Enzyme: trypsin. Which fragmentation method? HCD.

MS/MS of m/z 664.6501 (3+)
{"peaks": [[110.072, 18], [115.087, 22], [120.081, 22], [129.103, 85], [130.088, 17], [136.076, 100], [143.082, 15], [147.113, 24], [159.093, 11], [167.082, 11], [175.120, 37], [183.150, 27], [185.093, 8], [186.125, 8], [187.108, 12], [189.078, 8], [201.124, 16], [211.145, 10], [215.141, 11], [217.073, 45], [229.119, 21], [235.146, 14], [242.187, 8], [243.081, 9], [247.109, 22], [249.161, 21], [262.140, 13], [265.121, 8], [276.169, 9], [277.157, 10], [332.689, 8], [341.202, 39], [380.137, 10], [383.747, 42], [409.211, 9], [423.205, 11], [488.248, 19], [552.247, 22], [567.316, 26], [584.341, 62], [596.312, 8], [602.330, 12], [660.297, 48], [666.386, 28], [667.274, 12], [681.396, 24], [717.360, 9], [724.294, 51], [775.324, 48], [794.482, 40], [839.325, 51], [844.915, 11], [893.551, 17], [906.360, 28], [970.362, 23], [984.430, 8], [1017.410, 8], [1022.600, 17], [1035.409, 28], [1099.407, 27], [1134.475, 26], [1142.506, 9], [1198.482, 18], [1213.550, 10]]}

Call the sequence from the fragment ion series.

The precursor appears at m/z 664.6501 with charge 3+; its neutral mass is 1990.928 Da.

The y-ion series, read from the C-terminus, with a start of 19.018 (water plus a proton):
y1 175.120: +156.102 = R
y2 276.169: +101.049 = T
y3 423.205: +147.036 = M(+15.99)
y4 552.247: +129.042 = E
y5 667.274: +115.027 = D
y6 724.294: +57.020 = G
y7 839.325: +115.031 = D
y8 970.362: +131.037 = M
y9 1099.407: +129.045 = E
y10 1198.482: +99.075 = V
From: last y ion; to: whole peptide (MH+); difference: 793.45 = residues left unassigned

b series read N-terminus first; origin at a proton (1.007):
b2 242.187: +241.180 = a gap that may be K + L/I (this step gives no order)
b 584.341: +342.154 = residues left unassigned
b 681.396: +97.055 = P
b 794.482: +113.086 = L/I
b 893.551: +99.069 = V
b 1022.600: +129.049 = E

These singly charged ions give only part of the sequence: <241.180><342.154>PLVEMDGDEM(+15.99)TR. L = Leu or Ile.

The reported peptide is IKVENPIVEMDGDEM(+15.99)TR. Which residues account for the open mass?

IK weighs 241.179, for the gap of 241.180.
VEN weighs 342.154, for the gap of 342.154.
Total: 1990.934 Da calculated, 1990.928 Da from the precursor.

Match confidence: 0.99
Peak identities: 175.120 [y1], 242.187 [b2], 276.169 [y2], 332.689 [b6-NH3^2+], 341.202 [b6^2+], 423.205 [y3], 488.248 [y4-CH4SO], 552.247 [y4], 567.316 [b5-NH3], 584.341 [b5], 660.297 [y6-CH4SO], 667.274 [y5], 681.396 [b6], 724.294 [y6], 775.324 [y7-CH4SO], 794.482 [b7], 839.325 [y7], 893.551 [b8], 970.362 [y8], 1022.600 [b9], 1035.409 [y9-CH4SO], 1099.407 [y9], 1134.475 [y10-CH4SO], 1198.482 [y10]